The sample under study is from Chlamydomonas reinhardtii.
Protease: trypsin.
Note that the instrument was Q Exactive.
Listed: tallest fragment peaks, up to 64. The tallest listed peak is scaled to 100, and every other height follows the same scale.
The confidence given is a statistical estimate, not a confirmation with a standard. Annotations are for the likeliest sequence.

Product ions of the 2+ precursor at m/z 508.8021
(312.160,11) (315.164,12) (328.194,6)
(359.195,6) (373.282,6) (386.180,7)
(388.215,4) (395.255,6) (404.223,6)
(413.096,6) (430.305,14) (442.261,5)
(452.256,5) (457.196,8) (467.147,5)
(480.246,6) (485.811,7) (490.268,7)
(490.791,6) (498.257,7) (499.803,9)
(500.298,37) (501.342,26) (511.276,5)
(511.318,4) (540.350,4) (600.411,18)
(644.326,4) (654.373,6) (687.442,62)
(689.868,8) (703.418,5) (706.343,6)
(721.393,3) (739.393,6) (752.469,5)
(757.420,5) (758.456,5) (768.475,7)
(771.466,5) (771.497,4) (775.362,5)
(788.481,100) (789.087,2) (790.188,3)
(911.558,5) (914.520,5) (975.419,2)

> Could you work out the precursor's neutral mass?
1015.590 Da, i.e. (m/z − 1.00728) × 2.

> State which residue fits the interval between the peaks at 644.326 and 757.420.
The spacing of 113.094 matches leucine or isoleucine (L/I), whose residue mass is 113.084.

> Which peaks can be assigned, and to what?
373.28 y3
430.31 y4
501.34 y5
600.41 y6
687.44 y7
644.33 b7
757.42 b8
771.47 y8-NH3
312.16 b3-H2O
498.26 b5-H2O
739.39 b8-H2O
499.80 precursor-H2O²⁺
359.20 internal-TSVA

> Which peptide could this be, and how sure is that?
DLTSVAGLIK (99%)

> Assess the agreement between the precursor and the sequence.
The error is -1.7 ppm relative to the theoretical m/z of 508.8030.